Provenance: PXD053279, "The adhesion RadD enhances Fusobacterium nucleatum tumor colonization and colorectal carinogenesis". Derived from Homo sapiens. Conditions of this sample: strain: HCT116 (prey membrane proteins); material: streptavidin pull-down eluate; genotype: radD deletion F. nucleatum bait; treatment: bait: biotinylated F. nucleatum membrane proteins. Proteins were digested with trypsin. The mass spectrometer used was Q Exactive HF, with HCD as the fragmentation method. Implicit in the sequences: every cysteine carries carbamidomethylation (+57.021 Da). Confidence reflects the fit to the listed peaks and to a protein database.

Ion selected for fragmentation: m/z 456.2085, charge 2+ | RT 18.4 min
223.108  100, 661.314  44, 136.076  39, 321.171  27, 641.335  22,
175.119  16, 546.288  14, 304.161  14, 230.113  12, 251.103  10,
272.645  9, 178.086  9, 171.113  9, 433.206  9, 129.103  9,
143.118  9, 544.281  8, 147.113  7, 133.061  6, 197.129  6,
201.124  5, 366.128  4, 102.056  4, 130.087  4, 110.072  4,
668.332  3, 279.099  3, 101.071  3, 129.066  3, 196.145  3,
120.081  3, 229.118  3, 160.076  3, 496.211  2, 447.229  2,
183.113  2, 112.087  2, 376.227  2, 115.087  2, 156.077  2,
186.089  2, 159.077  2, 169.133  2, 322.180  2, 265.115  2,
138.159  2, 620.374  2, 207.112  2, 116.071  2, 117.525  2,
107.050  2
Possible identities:
1) SYDIEER | probable
Modifications: none | Theoretical neutral mass: 910.4032 Da | Precursor mass error: -0.9 ppm | Bonds covered: 5 of 6 | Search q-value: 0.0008 | From protein: NADH dehydrogenase [ubiquinone] iron-sulfur protein 4, mitochondrial (NDUFS4, O43181) | Protein's organism: Homo sapiens | Specificity: one end was not made by the enzyme | Residues the ladder does not order: S1-Y2
Assigned peaks:
y1+	175.12
y2+	304.16
y3+	433.21
y4+	546.29
y5+	661.31
b2+	251.10
b3+	366.13
a2+	223.11
internal-DI-CO	201.12
internal-DI	229.12
internal-YD	279.10
imm E	102.06
imm R-NH3	112.09
imm Y	136.08